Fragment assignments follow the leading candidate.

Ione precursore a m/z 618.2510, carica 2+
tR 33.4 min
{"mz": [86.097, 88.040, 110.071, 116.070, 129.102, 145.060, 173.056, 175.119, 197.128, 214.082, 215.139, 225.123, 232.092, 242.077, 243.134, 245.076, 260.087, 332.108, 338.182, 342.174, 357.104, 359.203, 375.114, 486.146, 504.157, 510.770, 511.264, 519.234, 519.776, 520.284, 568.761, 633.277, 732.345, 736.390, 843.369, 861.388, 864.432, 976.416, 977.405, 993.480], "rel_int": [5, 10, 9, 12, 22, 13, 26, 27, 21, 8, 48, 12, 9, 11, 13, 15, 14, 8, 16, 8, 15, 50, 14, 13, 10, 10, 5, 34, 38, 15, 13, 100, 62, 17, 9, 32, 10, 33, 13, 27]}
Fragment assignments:
  175.119 y1+ +R
  359.203 y3+ +PS
  519.234 y4+ +C[+57.0215]
  633.277 y5+ +N
  732.345 y6+ +V
  861.388 y7+ +E
  976.416 y8+ +D
  173.056 b2+ +DG
  260.087 b3+ +S
  375.114 b4+ +D
  504.157 b5+ +E
  342.174 y3-NH3+
  242.077 b3-H2O+
  357.104 b4-H2O+
  486.146 b5-H2O+
  88.040 a1+
  145.060 a2+
  232.092 a3+
  245.076 internal-DE
  332.108 internal-SDE
Match: DGSDEVNC[+57.0215]PSR, 99%
Elemental formula: C46H74N16O22S
Monoisotopic mass: 1234.4884 Da
Bonds covered: 8 of 10
Precursor neutral mass: 1234.487 Da
Order not shown by the fragments: D1-G2, P9-S10

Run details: This one is from Homo sapiens. Recorded for this sample: strain: OVISE; material: cultured cells; genotype: ARID1A mutant with tet-inducible wild-type ARID1A; treatment: vehicle (DMSO); time: 96 h; medium: RPMI 1640 with 10% fetal calf serum. Digestion was done with trypsin. Fragmented by HCD.